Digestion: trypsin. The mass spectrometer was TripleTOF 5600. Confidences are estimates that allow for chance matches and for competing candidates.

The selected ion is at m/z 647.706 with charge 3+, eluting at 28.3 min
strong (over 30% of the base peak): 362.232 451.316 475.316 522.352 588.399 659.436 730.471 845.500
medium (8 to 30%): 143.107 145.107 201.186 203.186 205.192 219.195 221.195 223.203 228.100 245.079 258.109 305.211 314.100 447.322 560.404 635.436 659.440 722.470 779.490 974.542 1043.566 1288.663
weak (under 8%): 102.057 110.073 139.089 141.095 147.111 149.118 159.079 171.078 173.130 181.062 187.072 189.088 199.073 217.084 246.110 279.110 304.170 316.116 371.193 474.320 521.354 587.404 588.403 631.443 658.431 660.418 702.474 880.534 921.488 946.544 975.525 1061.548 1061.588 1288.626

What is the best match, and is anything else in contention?
(itraq8)-GILAADESTGSIAK(itraq8)
Reliability: almost certain, 99%

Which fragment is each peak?
187.072 -> internal AD | 189.088 -> internal ST | 246.110 -> internal STG | 258.109 -> internal AAD | 305.211 -> intact tag | 362.232 -> b1 | 371.193 -> internal LAAD | 447.322 -> a2 | 451.316 -> y1 | 475.316 -> b2 | 522.352 -> y2 | 560.404 -> a3 | 588.403 -> b3 | 631.443 -> a4 | 635.436 -> y3 | 659.440 -> b4 | 702.474 -> a5 | 722.470 -> y4 | 730.471 -> b5 | 779.490 -> y5 | 845.500 -> b6 | 880.534 -> y6 | 946.544 -> a7 | 974.542 -> b7 | 1043.566 -> b8-18 | 1288.663 -> b11-18

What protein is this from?
Fructose-bisphosphate aldolase (ALDOA, A0ABI7ZTN8), residues 108 to 121.

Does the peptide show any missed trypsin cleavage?
No missed cleavages.

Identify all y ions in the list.
y1, y2, y3, y4, y5 and y6.

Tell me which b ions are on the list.
b1, b2, b3, b4, b5, b6 and b7.